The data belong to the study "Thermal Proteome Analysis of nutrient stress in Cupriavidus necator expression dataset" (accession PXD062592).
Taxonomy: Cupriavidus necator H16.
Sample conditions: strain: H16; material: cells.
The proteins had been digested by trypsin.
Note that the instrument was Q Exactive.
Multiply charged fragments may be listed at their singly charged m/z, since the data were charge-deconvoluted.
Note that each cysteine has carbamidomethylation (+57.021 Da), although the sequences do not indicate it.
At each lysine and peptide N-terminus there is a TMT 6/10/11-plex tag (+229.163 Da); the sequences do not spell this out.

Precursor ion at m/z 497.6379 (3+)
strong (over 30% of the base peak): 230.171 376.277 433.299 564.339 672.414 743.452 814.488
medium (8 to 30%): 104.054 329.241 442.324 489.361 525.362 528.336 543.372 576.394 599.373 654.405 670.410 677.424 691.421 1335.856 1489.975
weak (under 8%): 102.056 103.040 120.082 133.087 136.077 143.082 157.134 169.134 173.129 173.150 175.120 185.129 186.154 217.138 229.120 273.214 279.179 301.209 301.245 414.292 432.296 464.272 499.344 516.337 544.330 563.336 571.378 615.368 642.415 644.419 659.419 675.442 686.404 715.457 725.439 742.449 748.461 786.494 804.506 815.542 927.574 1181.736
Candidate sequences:
1) VLTEAAIMGK, 99%
Monoisotopic mass: 1489.8944 Da | Precursor error: -1.7 ppm | Intensity explained: 76% | Cleavages seen: 9 of 9 | Residues the ladder does not order: none
Fragment matches: 102.056 (imm E); 104.054 (imm M); 143.082 (internal-AA); 157.134 (internal-AI-CO); 185.129 (internal-AI); 230.171 (cleaved tag); 301.245 (a1); 329.241 (b1); 376.277 (y1); 433.299 (y2); 442.324 (b2); 525.362 (b3-H2O); 543.372 (b3); 564.339 (y3); 644.419 (a4); 654.405 (b4-H2O); 672.414 (b4); 677.424 (y4); 715.457 (a5); 725.439 (b5-H2O); 743.452 (b5); 748.461 (y5); 786.494 (a6); 814.488 (b6); 927.574 (b7)